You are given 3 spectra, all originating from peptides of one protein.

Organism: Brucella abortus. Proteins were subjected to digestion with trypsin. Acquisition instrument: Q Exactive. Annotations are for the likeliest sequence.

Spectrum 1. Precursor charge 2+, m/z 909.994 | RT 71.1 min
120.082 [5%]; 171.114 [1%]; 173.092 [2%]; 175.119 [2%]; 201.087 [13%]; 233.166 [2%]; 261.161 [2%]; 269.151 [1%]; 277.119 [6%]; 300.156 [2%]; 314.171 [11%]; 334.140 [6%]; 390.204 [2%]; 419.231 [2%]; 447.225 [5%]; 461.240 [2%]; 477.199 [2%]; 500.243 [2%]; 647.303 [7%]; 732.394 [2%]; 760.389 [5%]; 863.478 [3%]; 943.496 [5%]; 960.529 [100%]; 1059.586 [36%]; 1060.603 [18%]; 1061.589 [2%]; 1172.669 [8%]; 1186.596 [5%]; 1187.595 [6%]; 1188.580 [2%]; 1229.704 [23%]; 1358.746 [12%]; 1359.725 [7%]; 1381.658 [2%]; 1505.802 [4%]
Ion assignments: 175.119 [y1 +R], 863.478 [y8], 960.529 [y9 +P], 1059.586 [y10 +V], 1172.669 [y11 +I], 1229.704 [y12 +G], 1358.746 [y13 +E], 1505.802 [y14 +F], 201.087 [b2 +AE], 314.171 [b3 +I], 461.240 [b4 +F], 647.303 [b6 +EG], 760.389 [b7 +I], 943.496 [y9-NH3], 173.092 [a2], 732.394 [a7], 171.114 [int(GI)], 233.166 [int(IF-CO)], 261.161 [int(IF)], 277.119 [int(FE)], 300.156 [int(EGI)], 334.140 [int(FEG)], 390.204 [int(EIF)], 447.225 [int(IFEG)], 120.082 [immonium F]
Likeliest peptide: AEIFEGIVPGGYALLNR
Probability correct: 0.99

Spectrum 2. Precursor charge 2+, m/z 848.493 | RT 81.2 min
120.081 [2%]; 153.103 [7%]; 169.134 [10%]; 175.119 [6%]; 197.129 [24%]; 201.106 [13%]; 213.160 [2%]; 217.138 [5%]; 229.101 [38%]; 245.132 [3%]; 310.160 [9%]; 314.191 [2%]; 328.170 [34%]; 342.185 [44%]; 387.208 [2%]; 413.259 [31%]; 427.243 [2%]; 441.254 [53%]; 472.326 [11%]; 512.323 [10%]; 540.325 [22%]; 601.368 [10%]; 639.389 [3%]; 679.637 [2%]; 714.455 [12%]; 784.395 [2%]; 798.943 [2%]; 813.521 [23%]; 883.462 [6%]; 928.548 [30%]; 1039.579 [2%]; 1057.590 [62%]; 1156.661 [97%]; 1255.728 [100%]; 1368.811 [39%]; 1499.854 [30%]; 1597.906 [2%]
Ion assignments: 175.119 [y1 +R], 472.326 [y4 +ALI], 601.368 [y5 +E], 714.455 [y6 +L], 813.521 [y7 +V], 928.548 [y8 +D], 1057.590 [y9 +E], 1156.661 [y10 +V], 1255.728 [y11 +V], 1368.811 [y12 +I], 1499.854 [y13 +M], 197.129 [b2 +VP], 328.170 [b3 +M], 441.254 [b4 +I], 540.325 [b5 +V], 639.389 [b6 +V], 883.462 [b8 +ED], 1039.579 [y9-H2O], 310.160 [b3-H2O], 169.134 [a2], 413.259 [a4], 201.106 [int(PM-CO)], 213.160 [int(IV)], 217.138 [int(MI-CO)], 229.101 [int(PM)], 245.132 [int(MI)], 342.185 [int(PMI)]
Likeliest peptide: VPMIVVEDVLEALIR
Probability correct: 0.99

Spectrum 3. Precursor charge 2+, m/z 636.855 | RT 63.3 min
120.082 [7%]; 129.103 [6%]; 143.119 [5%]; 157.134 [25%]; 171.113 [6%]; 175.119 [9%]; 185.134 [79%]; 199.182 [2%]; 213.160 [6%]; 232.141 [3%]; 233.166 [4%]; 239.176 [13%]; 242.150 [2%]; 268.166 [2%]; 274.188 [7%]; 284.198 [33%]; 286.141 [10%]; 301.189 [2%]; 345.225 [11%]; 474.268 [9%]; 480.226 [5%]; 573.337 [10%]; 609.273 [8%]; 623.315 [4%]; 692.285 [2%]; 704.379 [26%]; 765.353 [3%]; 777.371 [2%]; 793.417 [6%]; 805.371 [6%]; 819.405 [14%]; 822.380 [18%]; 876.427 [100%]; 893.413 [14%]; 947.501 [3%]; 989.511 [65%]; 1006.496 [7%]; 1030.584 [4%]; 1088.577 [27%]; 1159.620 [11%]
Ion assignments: 175.119 [y1 +R], 232.141 [y2 +G], 345.225 [y3 +L], 474.268 [y4 +E], 573.337 [y5 +V], 704.379 [y6 +M], 819.405 [y7 +D], 876.427 [y8 +G], 989.511 [y9 +L], 1088.577 [y10 +V], 1159.620 [y11 +A], 284.198 [b3 +IAV], 157.134 [a2], 213.160 [int(VL)], 286.141 [int(LGD)]
Likeliest peptide: IAVLGDMVELGR
Probability correct: 0.99
Probable second peptide in the scan: VAFGSDDLVIAGGVESMSR (3+), giving 171.113 [b2], 480.226 [y4], 692.285 [b7], 765.353 [y7], 805.371 [b8], 822.380 [y8], 893.413 [y9], 1006.496 [y10]

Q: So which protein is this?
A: UDP-N-acetylmuramoyl-tripeptide--D-alanyl-D-alanine ligase (murF, Q57C74).

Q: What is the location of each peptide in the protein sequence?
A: VPMIVVEDVLEALIR (88-102), AEIFEGIVPGGYALLNR (216-232), IAVLGDMVELGR (378-389).

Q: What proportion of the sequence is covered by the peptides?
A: 44 of its 481 residues (9%).